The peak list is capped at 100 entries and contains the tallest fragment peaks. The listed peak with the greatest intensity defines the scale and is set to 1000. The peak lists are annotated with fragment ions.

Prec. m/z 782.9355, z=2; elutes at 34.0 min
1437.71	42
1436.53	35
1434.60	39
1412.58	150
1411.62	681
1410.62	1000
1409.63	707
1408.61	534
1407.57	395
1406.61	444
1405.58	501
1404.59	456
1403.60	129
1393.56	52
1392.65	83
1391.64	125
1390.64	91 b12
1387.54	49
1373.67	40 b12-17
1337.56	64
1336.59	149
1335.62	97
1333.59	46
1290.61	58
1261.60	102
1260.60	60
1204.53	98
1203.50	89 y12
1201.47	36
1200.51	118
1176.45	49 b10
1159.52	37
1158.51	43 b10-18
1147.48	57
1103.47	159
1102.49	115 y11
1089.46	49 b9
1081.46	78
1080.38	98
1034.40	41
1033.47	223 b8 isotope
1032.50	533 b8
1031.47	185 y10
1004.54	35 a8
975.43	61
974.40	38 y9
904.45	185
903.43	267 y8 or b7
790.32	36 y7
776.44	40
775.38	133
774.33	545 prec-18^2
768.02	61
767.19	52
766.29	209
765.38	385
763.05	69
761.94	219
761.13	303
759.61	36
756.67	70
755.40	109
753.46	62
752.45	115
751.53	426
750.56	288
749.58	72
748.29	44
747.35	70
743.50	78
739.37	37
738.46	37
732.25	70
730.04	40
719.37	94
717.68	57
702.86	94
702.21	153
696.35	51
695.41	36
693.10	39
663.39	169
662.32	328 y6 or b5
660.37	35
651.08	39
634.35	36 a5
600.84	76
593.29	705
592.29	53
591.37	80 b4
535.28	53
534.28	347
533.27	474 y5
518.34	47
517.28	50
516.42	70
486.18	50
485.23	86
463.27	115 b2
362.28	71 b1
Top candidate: [+304.2071]-GTAGAIQEGSITR
Certainty: 99%
Modifications: a TMTpro tag on the N-terminus
Elemental formula: C59[13C]7H114N18[15N]2O23
Source protein: Nuclear receptor corepressor 1 (NCOR1, O75376)
Protein positions: 1134-1146
Organism: Homo sapiens
Neutral mass: 1563.856 Da
Order taken from the database: A5-I6, Q7-E8, I11-T12

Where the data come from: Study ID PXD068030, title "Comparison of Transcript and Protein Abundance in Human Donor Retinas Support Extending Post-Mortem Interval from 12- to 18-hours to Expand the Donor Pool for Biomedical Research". Organism(s): Homo sapiens. Sample conditions: material: retina (macular punch inferior to fovea); mixed in multiplex: post-mortem interval 12 h and 18 h, 7 donors; fraction: high pH fraction 20% acetonitrile. Cleavage enzyme: trypsin. Which instrument and fragmentation? Orbitrap Eclipse and CID. Fragments were measured at unit resolution, so match them within 0.5 m/z.